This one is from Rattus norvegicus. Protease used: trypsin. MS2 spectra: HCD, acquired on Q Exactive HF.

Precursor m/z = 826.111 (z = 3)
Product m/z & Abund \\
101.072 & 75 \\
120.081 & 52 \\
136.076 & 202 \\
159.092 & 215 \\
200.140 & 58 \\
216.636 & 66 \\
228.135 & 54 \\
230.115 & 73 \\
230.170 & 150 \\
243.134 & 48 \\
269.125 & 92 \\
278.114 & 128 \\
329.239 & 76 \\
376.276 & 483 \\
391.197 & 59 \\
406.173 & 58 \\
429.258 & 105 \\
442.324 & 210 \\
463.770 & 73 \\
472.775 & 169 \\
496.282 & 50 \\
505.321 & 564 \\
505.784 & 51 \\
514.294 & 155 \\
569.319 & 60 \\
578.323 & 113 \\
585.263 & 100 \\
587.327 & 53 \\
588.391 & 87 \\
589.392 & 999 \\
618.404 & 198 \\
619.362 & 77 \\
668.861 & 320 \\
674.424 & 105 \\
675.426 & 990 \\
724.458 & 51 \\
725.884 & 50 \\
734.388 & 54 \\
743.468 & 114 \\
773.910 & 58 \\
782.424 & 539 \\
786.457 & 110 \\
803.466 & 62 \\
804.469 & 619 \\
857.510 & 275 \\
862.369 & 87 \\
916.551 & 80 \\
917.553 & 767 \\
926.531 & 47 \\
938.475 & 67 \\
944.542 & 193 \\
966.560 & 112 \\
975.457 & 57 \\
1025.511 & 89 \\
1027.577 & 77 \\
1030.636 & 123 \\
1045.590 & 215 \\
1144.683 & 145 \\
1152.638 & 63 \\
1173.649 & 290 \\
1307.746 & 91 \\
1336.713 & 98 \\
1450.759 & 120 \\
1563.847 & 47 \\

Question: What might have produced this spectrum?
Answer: (+229.16)-NLGPINQWWISGFDGGEK(+229.16) (prob. 0.99)

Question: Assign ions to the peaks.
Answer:
mz,ion
101.072,imm. Q
120.081,imm. F
159.092,imm. W
230.170,tag ion
376.276,y1
505.321,y2
619.362,y4
724.458,b5
734.388,y5
938.475,y7
966.560,b7
1025.511,y8
1152.638,b8

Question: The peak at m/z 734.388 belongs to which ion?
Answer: m/z 734.388 corresponds to y5, i.e. the last 5 residues (DGGEK), charge 1+.